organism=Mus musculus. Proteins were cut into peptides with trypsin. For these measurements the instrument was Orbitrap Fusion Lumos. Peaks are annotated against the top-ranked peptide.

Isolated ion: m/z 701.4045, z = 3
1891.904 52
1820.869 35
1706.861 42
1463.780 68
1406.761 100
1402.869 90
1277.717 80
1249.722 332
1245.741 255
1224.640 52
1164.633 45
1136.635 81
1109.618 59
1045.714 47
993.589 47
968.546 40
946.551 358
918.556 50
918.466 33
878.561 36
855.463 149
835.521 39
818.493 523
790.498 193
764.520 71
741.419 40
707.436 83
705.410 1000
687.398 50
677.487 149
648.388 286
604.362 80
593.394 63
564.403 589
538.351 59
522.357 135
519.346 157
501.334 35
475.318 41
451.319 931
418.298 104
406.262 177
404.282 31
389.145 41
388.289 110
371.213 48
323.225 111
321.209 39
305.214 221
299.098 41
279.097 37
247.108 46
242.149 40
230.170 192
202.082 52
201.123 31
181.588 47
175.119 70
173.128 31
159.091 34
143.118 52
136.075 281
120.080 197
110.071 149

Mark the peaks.
451.319 [y1 +K(tmtpro)], 564.403 [y2 +L], 677.487 [y3 +L], 764.520 [y4 +S], 878.561 [y5 +N], 993.589 [y6 +D], 406.262 [b1 +(tmtpro)-T], 519.346 [b2 +L], 648.388 [b3 +E], 705.410 [b4 +G], 818.493 [b5 +I], 946.551 [b6 +Q], 1109.618 [b7 +Y], 1224.640 [b8 +D], 501.334 [b2-H2O], 687.398 [b4-H2O], 790.498 [a5], 918.556 [a6], 173.128 [int(SL-CO)], 201.123 [int(SL)], 202.082 [int(NS)], 242.149 [int(IQ)], 279.097 [int(YD)], 136.075 [immonium Y], 305.214 [cleaved tag]

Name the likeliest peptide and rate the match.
{"(tmtpro)-TLEGIQYDNSLLK(tmtpro)": "99%"}

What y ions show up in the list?
y1, y2, y3, y4, y5 and y6.

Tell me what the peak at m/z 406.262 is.
m/z 406.262 corresponds to b1, i.e. the first residue (T), charge 1+.

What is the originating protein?
Inhibitor of nuclear factor kappa-B kinase-interacting protein (Ikbip, Q9DBZ1), residues 321 to 333.